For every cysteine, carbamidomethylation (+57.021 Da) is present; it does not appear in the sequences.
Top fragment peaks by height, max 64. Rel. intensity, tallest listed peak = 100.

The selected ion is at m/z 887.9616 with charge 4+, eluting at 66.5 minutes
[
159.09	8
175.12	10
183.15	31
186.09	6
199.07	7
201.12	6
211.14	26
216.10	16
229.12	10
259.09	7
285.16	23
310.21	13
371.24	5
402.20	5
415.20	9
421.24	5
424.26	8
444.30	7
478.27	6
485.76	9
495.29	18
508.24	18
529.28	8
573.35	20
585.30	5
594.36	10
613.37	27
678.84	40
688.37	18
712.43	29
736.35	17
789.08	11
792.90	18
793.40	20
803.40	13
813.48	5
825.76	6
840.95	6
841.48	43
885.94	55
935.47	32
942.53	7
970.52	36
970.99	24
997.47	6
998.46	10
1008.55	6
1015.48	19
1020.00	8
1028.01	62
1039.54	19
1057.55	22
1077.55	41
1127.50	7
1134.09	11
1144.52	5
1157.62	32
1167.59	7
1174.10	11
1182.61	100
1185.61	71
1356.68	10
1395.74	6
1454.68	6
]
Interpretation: LTRLEVEESQPLVNAVWIDLVEPDDDERLR 99%
Mass error: +0.4 ppm; Share of listed intensity explained: 95%; Bonds covered: 24 of 29; Source protein: Magnesium transport protein CorA (corA, P0ABI6); Location: 12-41; Stretches of unproven order: L1-R3, L4-E5, P23-D24, R28-L29
Assignments: 159.09 -> imm. W, 175.12 -> y1, 183.15 -> internal-PL-CO, 186.09 -> internal-NA, 201.12 -> internal-EV-CO, 211.14 -> internal-PL, 216.10 -> internal-SQ, 229.12 -> internal-EV, 259.09 -> internal-EE, 285.16 -> internal-VNA, 310.21 -> internal-PLV, 371.24 -> b3, 402.20 -> y6(2+), 415.20 -> y10(3+), 421.24 -> b7(2+), 424.26 -> internal-PLVN, 444.30 -> y3, 485.76 -> b8(2+), 495.29 -> internal-PLVNA, 508.24 -> y8(2+), 529.28 -> b9(2+), 573.35 -> y4, 594.36 -> internal-PLVNAV, 613.37 -> b5, 678.84 -> y11(2+), 688.37 -> y5, 712.43 -> b6, 736.35 -> y12(2+), 792.90 -> y13(2+), 793.40 -> y13(2+) isotope, 803.40 -> y6, 813.48 -> a7, 841.48 -> b7, 885.94 -> y14(2+), 935.47 -> y15(2+), 942.53 -> a8, 970.52 -> b8, 970.99 -> y16(2+), 997.47 -> y8-H2O, 998.46 -> y8-NH3, 1015.48 -> y8, 1028.01 -> y17(2+), 1039.54 -> b9-H2O, 1057.55 -> b9, 1077.55 -> y18(2+), 1127.50 -> y9-NH3, 1134.09 -> y19(2+), 1144.52 -> y9, 1157.62 -> a10, 1167.59 -> b10-H2O, 1174.10 -> y20-NH3(2+), 1182.61 -> y20(2+), 1185.61 -> b10, 1356.68 -> y11, 1395.74 -> b12, 1454.68 -> y12-NH3

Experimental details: Organism: Escherichia coli. Experimental condition: run type: fraction series; strain: K12; material: cells; treatment: photo-leucine labelling and in-cell UV crosslinking; dose: 0.75 mM photo-leucine; time: 22 h growth; medium: M9 minimal medium with 0.2% glucose; extract: membrane fraction, crosslinked peptides enriched by SCX and SEC; fraction: SCX18_SEC6. The digest was prepared with trypsin. Acquisition was done on Orbitrap Fusion Lumos.